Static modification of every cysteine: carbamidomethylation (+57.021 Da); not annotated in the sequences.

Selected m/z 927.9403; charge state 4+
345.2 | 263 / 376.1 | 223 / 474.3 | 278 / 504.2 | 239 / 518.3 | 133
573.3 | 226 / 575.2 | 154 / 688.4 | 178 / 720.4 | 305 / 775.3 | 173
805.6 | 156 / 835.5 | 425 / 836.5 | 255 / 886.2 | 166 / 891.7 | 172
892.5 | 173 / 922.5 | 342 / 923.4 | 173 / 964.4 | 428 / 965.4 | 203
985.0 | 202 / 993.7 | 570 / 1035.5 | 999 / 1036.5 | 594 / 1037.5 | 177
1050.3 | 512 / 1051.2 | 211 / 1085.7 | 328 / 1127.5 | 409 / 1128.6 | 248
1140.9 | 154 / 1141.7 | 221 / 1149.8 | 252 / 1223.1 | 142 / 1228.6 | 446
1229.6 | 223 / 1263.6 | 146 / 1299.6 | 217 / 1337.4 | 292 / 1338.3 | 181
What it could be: {"KIEFEQFLPMM[Oxidation]QAISN[Deamidated]NKDQATYEDFVEGLR": "20%", "KIEFEQFLPMM[Oxidation]QAISNNKDQ[Deamidated]ATYEDFVEGLR": "15%", "KIEFEQFLPMM[Oxidation]QAISNN[Deamidated]KDQATYEDFVEGLR": "10%", "KIEFEQFLPMM[Oxidation]Q[Deamidated]AISNNKDQATYEDFVEGLR": "10%"}
Fragment ions (top candidate): y3+ (345.2), y4+ (474.3), y5+ (573.3), y6+ (720.4), y7+ (835.5), y8+ (964.4), y9+ (1127.5), y10+ (1228.6), y11+ (1299.6), y17++ (993.7), y18++ (1050.3), y19++ (1085.7), b4+ (518.3), b6+ (775.3), b7+ (922.5), b8+ (1035.5), b10+ (1263.6), b13++ (805.6), b19++ (1141.7), y17-H2O++ (985.0), y7+ M+1 (836.5), b7+ M+1 (923.4), y8+ M+1 (965.4), b8+ M+1 (1036.5), y9+ M+1 (1128.6), y10+ M+1 (1229.6)

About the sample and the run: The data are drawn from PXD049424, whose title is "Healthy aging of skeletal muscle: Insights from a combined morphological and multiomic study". Organism of origin: Homo sapiens. Conditions of this sample: material: skeletal muscle biopsy; clinical group: healthy (no neuromuscular disorder); extract: whole tissue protein lysate, tryptic digest. The peptides come from proteins digested with trypsin. The measurements used Orbitrap Fusion Lumos as the mass spectrometer and HCD for fragmentation. Fragment masses are of low resolution, good to about 0.5 m/z.